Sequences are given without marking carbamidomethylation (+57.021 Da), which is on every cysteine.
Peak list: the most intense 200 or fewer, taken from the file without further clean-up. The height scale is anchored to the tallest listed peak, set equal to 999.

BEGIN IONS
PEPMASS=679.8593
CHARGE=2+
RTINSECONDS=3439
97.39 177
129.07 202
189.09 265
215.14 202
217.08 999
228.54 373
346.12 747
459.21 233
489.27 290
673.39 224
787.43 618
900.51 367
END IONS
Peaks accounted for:
a2	189.09
b2	217.08
b3	346.12
b4	459.21
y5	489.27
y7	673.39
y8	787.43
y9	900.51
Suggested sequence: TDELLNALGLGDK
Chance of being right: 99%
Modifications: none | Formula: C58H99N15O22 | Precursor mass error: -3.6 ppm | Bonds covered: 6 of 12 | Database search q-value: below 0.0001 | Protein match: ABC transporter ATP-binding protein (CCNA_00188, A0A0H3C4N4) | Protein positions: 123-135 | Measured neutral mass: 1357.704 Da

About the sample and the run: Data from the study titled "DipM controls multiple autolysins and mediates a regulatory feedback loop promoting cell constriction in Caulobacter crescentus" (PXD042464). Sample: Caulobacter vibrioides. The study maps protein interaction partners of the cell-division regulator DipM and its autolysin targets in Caulobacter crescentus by crosslinking co-immunoprecipitation and mass spectrometry. These runs belong to the SdpA-FLAG bait experiment, in which the FLAG-tagged lytic transglycosylase SdpA is compared with an untagged SdpA control strain. Sample details: strain: NA1000 derivative; material: cells; extract: anti-FLAG co-immunoprecipitation after formaldehyde crosslinking. For digestion, trypsin was used. For these measurements the instrument was Q Exactive Plus and fragmentation was done by HCD.